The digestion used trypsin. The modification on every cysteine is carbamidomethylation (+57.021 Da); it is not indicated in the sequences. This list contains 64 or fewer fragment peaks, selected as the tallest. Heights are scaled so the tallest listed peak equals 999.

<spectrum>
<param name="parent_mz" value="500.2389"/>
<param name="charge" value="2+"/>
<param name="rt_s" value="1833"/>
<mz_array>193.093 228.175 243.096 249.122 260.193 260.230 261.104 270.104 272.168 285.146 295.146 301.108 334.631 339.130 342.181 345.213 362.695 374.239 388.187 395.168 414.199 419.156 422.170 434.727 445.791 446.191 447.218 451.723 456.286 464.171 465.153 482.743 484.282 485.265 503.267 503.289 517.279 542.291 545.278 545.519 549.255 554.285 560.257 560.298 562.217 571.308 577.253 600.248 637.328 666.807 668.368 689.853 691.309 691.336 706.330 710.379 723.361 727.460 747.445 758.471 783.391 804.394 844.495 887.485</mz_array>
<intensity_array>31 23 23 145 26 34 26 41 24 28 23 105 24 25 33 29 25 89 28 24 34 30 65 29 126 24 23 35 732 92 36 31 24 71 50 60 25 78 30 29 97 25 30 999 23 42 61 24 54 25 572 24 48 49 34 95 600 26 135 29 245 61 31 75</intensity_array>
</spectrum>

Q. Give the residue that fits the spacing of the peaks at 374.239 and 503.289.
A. The peaks are 129.050 apart, matching glutamate (E) with residue mass 129.043.

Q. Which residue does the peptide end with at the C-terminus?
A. The residue is lysine (K).

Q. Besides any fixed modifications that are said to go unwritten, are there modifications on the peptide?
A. The answer is no.

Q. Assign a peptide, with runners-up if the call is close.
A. EFYGENIK
Reliability: 99%
Other possibilities: none found

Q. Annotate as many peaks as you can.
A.
249.122 → a2
260.193 → y2
374.239 → y3
422.170 → b3-H2O
464.171 → internal-YGEN
485.265 → y4-H2O
503.289 → y4
542.291 → y5-H2O
560.298 → y5
706.330 → y6-NH3
723.361 → y6